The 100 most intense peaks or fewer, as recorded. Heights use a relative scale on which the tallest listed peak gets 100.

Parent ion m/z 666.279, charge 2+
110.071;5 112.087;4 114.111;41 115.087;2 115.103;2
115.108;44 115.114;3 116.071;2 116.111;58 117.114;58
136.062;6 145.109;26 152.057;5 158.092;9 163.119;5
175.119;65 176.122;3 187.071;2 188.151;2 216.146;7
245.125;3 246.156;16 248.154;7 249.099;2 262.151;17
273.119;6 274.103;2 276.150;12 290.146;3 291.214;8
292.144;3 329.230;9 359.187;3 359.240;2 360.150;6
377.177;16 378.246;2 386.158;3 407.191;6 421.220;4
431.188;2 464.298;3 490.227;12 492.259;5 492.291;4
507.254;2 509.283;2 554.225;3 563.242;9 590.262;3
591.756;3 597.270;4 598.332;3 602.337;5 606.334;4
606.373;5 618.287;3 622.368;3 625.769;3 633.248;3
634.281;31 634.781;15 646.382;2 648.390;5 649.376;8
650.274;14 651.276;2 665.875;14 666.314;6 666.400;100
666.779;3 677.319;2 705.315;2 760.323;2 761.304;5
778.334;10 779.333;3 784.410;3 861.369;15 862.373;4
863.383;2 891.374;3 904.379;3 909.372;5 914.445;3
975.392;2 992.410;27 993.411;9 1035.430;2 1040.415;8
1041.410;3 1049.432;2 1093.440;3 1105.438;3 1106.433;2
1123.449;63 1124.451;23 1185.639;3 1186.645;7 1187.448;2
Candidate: [iTRAQ4plex]-M[Oxidation]MMQSGESDR [0.95]
Modified residues: an iTRAQ 4-plex tag on the N-terminus and oxidation on M1
Theoretical neutral mass: 1330.5437 Da
Share of listed intensity explained: 49%
Bond coverage: 8 of 9
Source protein: ADP/ATP translocase 4 (Slc25a31, Q3V132)
Protein positions: 251-260
Taxon: Mus musculus
Measured neutral mass: 1330.543 Da
Order taken from the database: G6-E7
Matched peaks:
175.119  y1
116.111  tag reporter
117.114  tag reporter
115.108  tag reporter
114.111  tag reporter
634.281  parent-64(2+)
145.109  whole tag
377.177  y3
634.781  parent-64(2+) isotope
650.274  y6
490.227  b3-64
778.334  y7
563.242  y5
158.092  y1-17
1040.415  y9
273.119  y2-17
360.150  y3-17
909.372  y8
761.304  y7-17
112.087  immonium R-17
359.187  b2-64
292.144  b1
290.146  y2
618.287  b4-64
1041.410  y9 isotope
633.248  y6-17
176.122  y1 isotope
554.225  b3
779.333  y7 isotope
1093.440  b9-64
115.114  tag reporter
274.103  int. SGE
760.323  y7-18
115.103  tag reporter
651.276  y6 isotope
705.315  b5-64

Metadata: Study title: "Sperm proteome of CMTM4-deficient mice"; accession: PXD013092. Derived from Mus musculus. Conditions of this sample: material: sperm; itraq mix: Cmtm4 knockout and wild type. Peptides were produced with trypsin as the protease. Analysis was carried out on Q Exactive.